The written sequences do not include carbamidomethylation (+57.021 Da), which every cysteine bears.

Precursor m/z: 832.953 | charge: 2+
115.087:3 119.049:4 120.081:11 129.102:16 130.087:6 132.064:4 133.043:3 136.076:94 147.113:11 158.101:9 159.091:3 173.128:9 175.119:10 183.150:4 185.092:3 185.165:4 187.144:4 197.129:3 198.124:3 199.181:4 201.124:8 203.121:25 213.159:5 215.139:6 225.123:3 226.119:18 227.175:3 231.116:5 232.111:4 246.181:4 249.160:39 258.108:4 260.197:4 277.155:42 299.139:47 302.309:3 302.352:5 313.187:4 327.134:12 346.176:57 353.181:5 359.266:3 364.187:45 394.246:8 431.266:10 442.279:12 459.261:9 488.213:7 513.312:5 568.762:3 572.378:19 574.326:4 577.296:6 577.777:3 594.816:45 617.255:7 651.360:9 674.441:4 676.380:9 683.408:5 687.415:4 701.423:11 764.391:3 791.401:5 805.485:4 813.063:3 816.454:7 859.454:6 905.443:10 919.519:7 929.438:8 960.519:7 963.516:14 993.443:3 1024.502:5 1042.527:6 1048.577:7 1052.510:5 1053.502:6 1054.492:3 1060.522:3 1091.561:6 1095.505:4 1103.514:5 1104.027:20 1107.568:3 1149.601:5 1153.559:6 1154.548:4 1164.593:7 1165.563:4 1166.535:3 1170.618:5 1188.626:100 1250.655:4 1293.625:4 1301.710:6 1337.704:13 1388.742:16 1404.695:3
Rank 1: YLSLPQFDEPSKLK
Confidence: 0.99
Formula: C78H121N17O23; Calculated mass: 1663.8821 Da; Backbone bonds with an ion: 10 of 13; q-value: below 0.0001
Peak annotations: imm F = 120.08 | y1-18 = 129.10 | y1-17 = 130.09 | imm Y = 136.08 | y1 = 147.11 | internal LS-28 = 173.13 | internal PS = 185.09 | internal PQ-28 = 198.12 | internal LS = 201.12 | internal PQ = 226.12 | a2 = 249.16 | y2 = 260.20 | b2 = 277.16 | internal PSK = 313.19 | b3-18 = 346.18 | b3 = 364.19 | b4-18 = 459.26 | internal PQFD = 488.21 | y5 = 572.38 | b5 = 574.33 | y10^2+ = 594.82 | internal PQFDE = 617.26 | y11^2+ = 651.36 | y6-18 = 683.41 | y6 = 701.42 | y7 = 816.45 | y8 = 963.52 | y10-18 = 1170.62 | y10 = 1188.63 | y11 = 1301.71 | y12 = 1388.74

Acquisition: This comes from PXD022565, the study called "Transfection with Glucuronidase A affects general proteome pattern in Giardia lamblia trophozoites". Sample species: Giardia duodenalis assemblage B. Experimental condition: strain: WBC6; material: trophozoites; genotype: wild type (untransfected); medium: modified TYI-S-33. Cleavage enzyme: trypsin. Run on Q Exactive HF, fragmented with HCD.